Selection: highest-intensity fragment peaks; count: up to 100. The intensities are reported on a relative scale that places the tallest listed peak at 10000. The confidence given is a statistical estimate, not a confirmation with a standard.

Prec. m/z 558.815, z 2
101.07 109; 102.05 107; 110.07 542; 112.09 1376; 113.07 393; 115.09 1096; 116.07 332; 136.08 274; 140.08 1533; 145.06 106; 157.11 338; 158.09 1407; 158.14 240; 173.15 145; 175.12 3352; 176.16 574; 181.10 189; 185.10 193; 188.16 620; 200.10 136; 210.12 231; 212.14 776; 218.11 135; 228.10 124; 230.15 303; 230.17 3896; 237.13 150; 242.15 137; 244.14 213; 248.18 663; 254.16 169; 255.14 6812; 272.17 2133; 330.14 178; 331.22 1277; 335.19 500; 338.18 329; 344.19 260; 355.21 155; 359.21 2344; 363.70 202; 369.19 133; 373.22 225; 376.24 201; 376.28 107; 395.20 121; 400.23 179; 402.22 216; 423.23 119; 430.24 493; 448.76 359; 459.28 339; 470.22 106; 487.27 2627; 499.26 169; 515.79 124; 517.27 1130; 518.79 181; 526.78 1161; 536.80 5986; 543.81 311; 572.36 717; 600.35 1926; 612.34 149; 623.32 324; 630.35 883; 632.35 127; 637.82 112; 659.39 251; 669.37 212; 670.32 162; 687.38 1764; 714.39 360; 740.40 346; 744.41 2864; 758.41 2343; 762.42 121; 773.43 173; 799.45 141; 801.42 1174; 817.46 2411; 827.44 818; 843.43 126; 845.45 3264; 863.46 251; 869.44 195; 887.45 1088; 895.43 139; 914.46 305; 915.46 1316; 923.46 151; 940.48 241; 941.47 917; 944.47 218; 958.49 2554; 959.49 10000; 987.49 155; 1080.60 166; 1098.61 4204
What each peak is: 175.12 y1+, 272.17 y2+, 373.22 y3+, 430.24 y4+, 517.27 y5+, 630.35 y6+, 758.41 y7+, 359.21 b1+, 487.27 b2+, 600.35 b3+, 687.38 b4+, 744.41 b5+, 845.45 b6+, 157.11 y1-H2O+, 158.09 y1-NH3+, 254.16 y2-H2O+, 255.14 y2-NH3+, 355.21 y3-H2O+, 499.26 y5-H2O+, 612.34 y6-H2O+, 740.40 y7-H2O+, 669.37 b4-H2O+, 827.44 b6-H2O+, 331.22 a1+, 459.28 a2+, 572.36 a3+, 659.39 a4+, 817.46 a6+, 145.06 internal SG, 242.15 internal QL, 101.07 imm. Q, 102.05 imm. E, 112.09 imm. R-NH3, 230.17 tag ion
Top candidate: (tmt)-EQLSGTPR [0.99]
PTMs: a TMT 6/10/11-plex tag on the N-terminus
Matched intensity: 51%
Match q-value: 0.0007
Protein: Luc7-like protein 3 (NEMVEDRAFT_v1g137810, A7SYE8)
Protein positions: 162-169
Organism: Nematostella vectensis
Neutral mass: 1115.615 Da

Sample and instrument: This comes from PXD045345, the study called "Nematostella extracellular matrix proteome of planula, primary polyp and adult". Derived from Nematostella vectensis. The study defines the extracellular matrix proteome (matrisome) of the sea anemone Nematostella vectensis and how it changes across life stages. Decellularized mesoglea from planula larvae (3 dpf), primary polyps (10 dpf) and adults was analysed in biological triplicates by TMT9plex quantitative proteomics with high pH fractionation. Sample details: material: decellularized mesoglea (extracellular matrix). Enzymatic digestion was performed using trypsin. Note that the instrument was Q Exactive.